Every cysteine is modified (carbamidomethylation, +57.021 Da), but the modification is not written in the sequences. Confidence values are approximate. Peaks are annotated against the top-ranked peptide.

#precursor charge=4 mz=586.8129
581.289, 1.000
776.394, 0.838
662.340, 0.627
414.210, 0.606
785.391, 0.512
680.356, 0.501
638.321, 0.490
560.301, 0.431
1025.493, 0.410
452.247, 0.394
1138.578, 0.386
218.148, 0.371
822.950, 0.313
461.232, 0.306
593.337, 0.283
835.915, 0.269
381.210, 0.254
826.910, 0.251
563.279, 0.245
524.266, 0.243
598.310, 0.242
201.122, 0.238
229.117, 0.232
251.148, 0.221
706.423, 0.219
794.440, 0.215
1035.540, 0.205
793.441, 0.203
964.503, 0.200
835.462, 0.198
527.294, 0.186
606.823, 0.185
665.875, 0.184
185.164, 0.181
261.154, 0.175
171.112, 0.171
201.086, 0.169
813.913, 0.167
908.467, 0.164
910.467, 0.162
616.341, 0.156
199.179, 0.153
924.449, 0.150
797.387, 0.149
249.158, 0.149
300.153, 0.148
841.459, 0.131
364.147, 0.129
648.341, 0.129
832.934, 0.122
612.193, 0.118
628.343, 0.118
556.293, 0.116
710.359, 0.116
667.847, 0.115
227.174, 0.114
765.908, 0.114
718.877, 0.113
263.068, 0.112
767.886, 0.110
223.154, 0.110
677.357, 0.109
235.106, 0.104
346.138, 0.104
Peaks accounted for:
  218.15 y2
  381.21 y3
  452.25 y4
  581.29 y5
  680.36 y6
  793.44 y7
  908.47 y8
  414.21 b3
  527.29 b4
  628.34 b5
  841.46 b7
  598.31 b10(2+)
  662.34 b11(2+)
  718.88 b12(2+)
  776.39 b13(2+)
  832.93 b14(2+)
  201.12 y2-NH3
  563.28 y5-H2O
  767.89 b13-NH3(2+)
  249.16 a2
  201.09 int. EA
  223.15 int. LH-CO
  229.12 int. ID
  235.11 int. AY
  251.15 int. LH
  300.15 int. VEA
  346.14 int. EAY-H2O
  364.15 int. EAY
Rank 1: YLHLTGRPQEQIDLVEAYAK
Confidence: 0.99
Molecular formula: C106H166N28O32
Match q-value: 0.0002
Neutral mass: 2343.222 Da
Order not fixed by the main ion series: Y1-H3, G6-R7, P8-E10, A19-K20

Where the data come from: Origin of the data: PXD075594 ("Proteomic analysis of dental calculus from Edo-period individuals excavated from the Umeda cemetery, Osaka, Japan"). The sample: organism: Homo sapiens; material: dental calculus (archaeological). Protease: trypsin. Spectra from Q Exactive Plus, fragmentation method HCD.